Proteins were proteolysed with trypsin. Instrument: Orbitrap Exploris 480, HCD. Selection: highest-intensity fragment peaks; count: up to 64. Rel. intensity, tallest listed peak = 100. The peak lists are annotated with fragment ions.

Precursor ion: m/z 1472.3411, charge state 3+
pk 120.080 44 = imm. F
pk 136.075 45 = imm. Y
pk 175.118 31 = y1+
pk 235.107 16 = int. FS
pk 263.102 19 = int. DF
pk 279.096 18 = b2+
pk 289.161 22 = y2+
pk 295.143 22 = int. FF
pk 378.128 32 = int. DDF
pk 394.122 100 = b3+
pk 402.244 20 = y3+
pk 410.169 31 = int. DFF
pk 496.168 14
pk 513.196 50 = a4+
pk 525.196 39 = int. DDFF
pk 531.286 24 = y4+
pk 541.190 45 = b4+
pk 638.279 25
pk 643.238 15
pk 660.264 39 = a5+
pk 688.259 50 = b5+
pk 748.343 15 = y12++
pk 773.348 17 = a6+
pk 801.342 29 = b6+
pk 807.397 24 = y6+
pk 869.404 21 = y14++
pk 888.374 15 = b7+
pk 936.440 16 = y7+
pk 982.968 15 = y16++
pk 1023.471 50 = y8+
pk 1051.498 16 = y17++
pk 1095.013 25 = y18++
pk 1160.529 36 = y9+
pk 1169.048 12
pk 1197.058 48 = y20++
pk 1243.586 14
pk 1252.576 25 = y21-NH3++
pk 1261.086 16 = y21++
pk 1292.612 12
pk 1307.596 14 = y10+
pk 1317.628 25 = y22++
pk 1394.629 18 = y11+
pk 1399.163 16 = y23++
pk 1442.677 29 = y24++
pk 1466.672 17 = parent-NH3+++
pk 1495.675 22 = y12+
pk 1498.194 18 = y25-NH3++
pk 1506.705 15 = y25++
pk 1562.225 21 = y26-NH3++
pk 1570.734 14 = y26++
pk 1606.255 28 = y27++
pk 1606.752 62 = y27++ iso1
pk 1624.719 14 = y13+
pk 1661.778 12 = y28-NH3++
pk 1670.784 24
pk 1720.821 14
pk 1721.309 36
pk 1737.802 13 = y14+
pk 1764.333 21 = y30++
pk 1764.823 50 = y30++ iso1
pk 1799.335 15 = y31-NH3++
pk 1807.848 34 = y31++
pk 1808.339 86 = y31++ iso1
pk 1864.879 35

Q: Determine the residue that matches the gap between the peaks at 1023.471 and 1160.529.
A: The gap amounts to 137.058; the matching residue is histidine (H) at residue mass 137.059.

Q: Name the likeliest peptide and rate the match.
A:
  YDDFFLSSTQAQQSYLQGFSHNILETSFHSEFEEINR 99%

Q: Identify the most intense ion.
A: The peak at m/z 394.122 comes from b3+, that is, the first 3 residues (YDD), charge 1+.